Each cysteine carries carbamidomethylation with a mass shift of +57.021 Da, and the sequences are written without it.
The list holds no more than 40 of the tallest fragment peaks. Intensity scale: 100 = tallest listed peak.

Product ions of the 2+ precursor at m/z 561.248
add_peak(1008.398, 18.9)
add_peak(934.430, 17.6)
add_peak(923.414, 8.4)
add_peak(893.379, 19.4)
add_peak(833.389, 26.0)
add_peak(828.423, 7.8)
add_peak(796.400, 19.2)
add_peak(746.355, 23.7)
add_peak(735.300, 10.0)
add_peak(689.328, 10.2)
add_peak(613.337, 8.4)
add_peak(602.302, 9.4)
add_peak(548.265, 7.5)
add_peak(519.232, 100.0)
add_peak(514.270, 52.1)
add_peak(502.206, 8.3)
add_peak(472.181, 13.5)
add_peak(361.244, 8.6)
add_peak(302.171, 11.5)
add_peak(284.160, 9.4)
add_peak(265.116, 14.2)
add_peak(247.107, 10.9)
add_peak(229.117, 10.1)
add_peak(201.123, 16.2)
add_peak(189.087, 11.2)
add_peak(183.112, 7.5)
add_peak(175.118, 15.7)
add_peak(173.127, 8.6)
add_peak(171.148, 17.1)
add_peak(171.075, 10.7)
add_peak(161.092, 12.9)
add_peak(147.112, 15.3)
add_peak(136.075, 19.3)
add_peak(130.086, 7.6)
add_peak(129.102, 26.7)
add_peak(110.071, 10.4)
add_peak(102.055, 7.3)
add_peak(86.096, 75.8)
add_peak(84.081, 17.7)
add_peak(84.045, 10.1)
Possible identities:
* IDGTTDPCSR | almost certain, 99%
Molecular formula: C43H72N14O19S
Calculated monoisotopic mass: 1120.4819 Da
Explained intensity: 38%
Cleavages seen: 5 of 9
From protein: Nodal modulator 3,Nodal modulator 1,Nodal modulator 2 (MEDL_24300, A0A8S3RPJ4)
Taxon: Mytilus edulis
Assignments:
- y1, 175.118
- y4, 519.232
- y6, 735.300
- y8, 893.379
- y9, 1008.398
- b2, 229.117
- y4-NH3, 502.206
- a2, 201.123
- imm L/I, 86.096

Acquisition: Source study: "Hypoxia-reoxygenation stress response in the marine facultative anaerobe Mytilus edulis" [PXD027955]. Sample from Mytilus edulis. Sample conditions: material: digestive gland mitochondria; extract: phosphoprotein enrichment; treatment: normoxic control. The proteins had been digested by trypsin. Spectra from Q Exactive.